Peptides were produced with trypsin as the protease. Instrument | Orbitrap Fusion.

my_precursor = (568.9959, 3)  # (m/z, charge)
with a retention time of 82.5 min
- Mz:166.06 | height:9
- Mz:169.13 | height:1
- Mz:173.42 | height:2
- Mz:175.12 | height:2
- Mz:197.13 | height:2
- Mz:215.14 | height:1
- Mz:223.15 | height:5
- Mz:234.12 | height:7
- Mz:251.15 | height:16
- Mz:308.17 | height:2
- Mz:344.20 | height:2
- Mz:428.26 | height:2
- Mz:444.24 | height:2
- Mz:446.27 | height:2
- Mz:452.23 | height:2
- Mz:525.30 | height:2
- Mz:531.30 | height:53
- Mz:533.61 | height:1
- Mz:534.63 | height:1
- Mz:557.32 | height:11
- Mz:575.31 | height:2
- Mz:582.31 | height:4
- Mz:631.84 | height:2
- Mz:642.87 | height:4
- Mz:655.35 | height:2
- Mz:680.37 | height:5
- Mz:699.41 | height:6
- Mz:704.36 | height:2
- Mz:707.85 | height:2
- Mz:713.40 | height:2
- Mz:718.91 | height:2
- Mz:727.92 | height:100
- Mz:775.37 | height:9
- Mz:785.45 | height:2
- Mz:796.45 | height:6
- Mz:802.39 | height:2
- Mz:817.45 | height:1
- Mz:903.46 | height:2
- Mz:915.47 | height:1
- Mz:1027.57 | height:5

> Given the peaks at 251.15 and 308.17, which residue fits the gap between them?
The interval measures 57.02 and matches glycine (G), residue mass 57.02.

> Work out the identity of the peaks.
175.12 = y1+ | 197.13 = int LT-H2O | 215.14 = int LT | 223.15 = a2+ | 251.15 = b2+ | 308.17 = b3+ | 428.26 = y4-H2O+ | 446.27 = y4+ | 531.30 = y14+++ | 575.31 = y5+ | 582.31 = int PIIEE | 642.87 = y11++ | 699.41 = y12++ | 704.36 = y6+ | 718.91 = y13-H2O++ | 727.92 = y13++ | 796.45 = y14++ | 817.45 = y7+ | 1027.57 = y9+

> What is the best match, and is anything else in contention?
IHGLTRPIIEEAISR
Confidence in the match: firm, 99%